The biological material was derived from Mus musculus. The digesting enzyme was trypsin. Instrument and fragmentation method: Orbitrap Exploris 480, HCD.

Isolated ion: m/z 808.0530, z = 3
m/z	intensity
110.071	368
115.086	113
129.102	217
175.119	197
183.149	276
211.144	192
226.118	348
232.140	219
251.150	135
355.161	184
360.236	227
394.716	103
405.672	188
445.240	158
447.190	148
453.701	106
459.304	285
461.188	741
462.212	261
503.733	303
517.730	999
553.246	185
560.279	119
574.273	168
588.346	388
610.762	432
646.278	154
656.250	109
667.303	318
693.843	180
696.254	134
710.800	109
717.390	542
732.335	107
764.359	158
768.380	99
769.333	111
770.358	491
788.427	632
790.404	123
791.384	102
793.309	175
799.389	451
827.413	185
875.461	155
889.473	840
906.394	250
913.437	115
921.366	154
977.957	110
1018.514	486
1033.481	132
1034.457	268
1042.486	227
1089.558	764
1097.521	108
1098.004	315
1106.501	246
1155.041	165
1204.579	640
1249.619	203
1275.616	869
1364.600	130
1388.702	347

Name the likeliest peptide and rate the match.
{"LPQEEGDHQIADAETAEEVKGR": "99%"}

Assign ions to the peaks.
175.119	y_1+
232.140	y_2+
360.236	y_3+
459.304	y_4+
588.346	y_5+
717.390	y_6+
788.427	y_7+
394.716	y_7++
889.473	y_8+
445.240	y_8++
1018.514	y_9+
1089.558	y_10+
1204.579	y_11+
1275.616	y_12+
1388.702	y_13+
827.413	y_15++
913.437	y_17++
977.957	y_18++
1042.486	y_19++
1106.501	y_20++
1155.041	y_21++
770.358	y_21+++
211.144	b_2+
769.333	b_7+
906.394	b_8+
453.701	b_8++
1034.457	b_9+
517.730	b_9++
574.273	b_10++
667.303	b_12++
1033.481	y_19-H2O++
1098.004	y_20-NH3++
183.149	a_2+
226.118	PQ internal
355.161	PQE internal
656.250	PQEEGD internal
110.071	imm. H